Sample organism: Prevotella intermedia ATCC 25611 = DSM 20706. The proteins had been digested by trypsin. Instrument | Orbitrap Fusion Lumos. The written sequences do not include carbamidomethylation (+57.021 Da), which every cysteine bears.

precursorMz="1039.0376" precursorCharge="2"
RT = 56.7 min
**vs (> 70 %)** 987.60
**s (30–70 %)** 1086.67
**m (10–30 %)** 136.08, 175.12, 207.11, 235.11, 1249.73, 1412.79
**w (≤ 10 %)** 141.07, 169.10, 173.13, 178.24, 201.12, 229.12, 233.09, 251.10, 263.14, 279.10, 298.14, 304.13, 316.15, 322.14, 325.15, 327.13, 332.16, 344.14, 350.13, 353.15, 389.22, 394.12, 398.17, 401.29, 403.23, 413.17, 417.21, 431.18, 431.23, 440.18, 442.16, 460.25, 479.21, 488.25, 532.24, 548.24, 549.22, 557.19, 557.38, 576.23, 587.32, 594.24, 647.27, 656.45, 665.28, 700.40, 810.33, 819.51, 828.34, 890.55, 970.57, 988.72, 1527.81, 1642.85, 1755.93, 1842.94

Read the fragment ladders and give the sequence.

The precursor sits at m/z 1039.0376 with charge 2+, so the neutral mass is 2076.061 Da.

y series, read from the C-terminus, starting from water plus a proton (19.018):
y1 175.12: +156.10 = R
y3 401.29: +226.17 = perhaps L/I + L/I
y? 557.38: +156.09 = a gap that fits R, or G + V (order open)
y? 656.45: +99.07 = V
y? 819.51: +163.06 = Y
y? 890.55: +71.04 = A
y? 987.60: +97.05 = P
y? 1086.67: +99.07 = V
y? 1249.73: +163.06 = Y
y? 1412.79: +163.06 = Y
y? 1527.81: +115.02 = D
y? 1642.85: +115.04 = D
y? 1755.93: +113.08 = L/I
MH+ - last y ion: 321.14 = a gap of unknown composition

The b series is read from the N-terminus and starts from a proton (1.007):
b2 235.11: +234.10 = a gap that fits A + Y, or F + S, or H + P (order open)
b3 322.14: +87.03 = S
b? 665.28: +343.14 = a gap of unknown composition
b? 828.34: +163.06 = Y

That gives [234.10 Da]SLDDYYVPAYV[156.09 Da][226.17 Da]R; these steps do not settle the rest. Leu and Ile weigh the same, so both are written L.

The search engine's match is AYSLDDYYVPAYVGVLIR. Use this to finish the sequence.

AY weighs 234.100, for the gap of 234.10.
GV weighs 156.090, for the gap of 156.09.
LI weighs 226.168, for the gap of 226.17.
The peptide's calculated mass is 2076.057 Da.

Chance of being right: 99%
Assigned peaks: 136.08 -> imm(Y); 169.10 -> int PA; 173.13 -> int SL-CO; 175.12 -> y1; 201.12 -> int SL; 207.11 -> a2; 229.12 -> int LD; 233.09 -> int YS-H2O; 235.11 -> b2; 251.10 -> int YS; 263.14 -> int YV; 279.10 -> int DY; 298.14 -> int SLD-H2O; 304.13 -> b3-H2O; 316.15 -> int SLD; 322.14 -> b3; 327.13 -> int YY; 332.16 -> int PAY; 344.14 -> int LDD; 394.12 -> int DDY; 401.29 -> y3; 417.21 -> b4-H2O; 431.18 -> int SLDD; 431.23 -> int YVPA; 442.16 -> int DYY; 479.21 -> int YSLD; 488.25 -> int PAYVG; 532.24 -> b5-H2O; 557.19 -> int DDYY; 557.38 -> y5; 587.32 -> int PAYVGV; 647.27 -> b6-H2O; 656.45 -> y6; 665.28 -> b6; 810.33 -> b7-H2O; 819.51 -> y7; 828.34 -> b7; 890.55 -> y8; 970.57 -> y9-NH3; 987.60 -> y9; 1086.67 -> y10; 1249.73 -> y11; 1412.79 -> y12; 1527.81 -> y13; 1642.85 -> y14; 1755.93 -> y15